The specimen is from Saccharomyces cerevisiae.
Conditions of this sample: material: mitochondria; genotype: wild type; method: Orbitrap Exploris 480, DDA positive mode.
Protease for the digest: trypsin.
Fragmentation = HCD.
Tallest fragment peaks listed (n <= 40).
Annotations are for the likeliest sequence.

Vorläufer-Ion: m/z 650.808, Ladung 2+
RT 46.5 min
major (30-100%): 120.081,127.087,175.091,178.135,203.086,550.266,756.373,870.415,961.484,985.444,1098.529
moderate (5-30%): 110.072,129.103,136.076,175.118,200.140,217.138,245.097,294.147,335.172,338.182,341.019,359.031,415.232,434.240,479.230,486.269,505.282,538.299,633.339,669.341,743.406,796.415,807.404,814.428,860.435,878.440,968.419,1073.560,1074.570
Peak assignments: 175.118 is y1 +R, 338.182 is y2 +Y, 538.299 is y4 +SL, 669.341 is y5 +M, 335.172 is y5^2, 756.373 is y6 +S, 870.415 is y7 +N, 985.444 is y8 +N(+0.98), 1098.529 is y9 +L, 203.086 is b2 +AM, 434.240 is y3-NH3, 968.419 is y8-NH3, 175.091 is a2, 136.076 is imm(Y)
Sequence: AMLN(+0.98)NSMSLYR (prob. 0.98)
Calculated mass: 1299.5951 Da; Cleavages seen: 8 of 10; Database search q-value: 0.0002; Protein: Succinate dehydrogenase [ubiquinone] iron-sulfur subunit, mitochondrial (SDH2, P21801); Protein positions: 225-235; Stretches of unproven order: A1-M2, S8-L9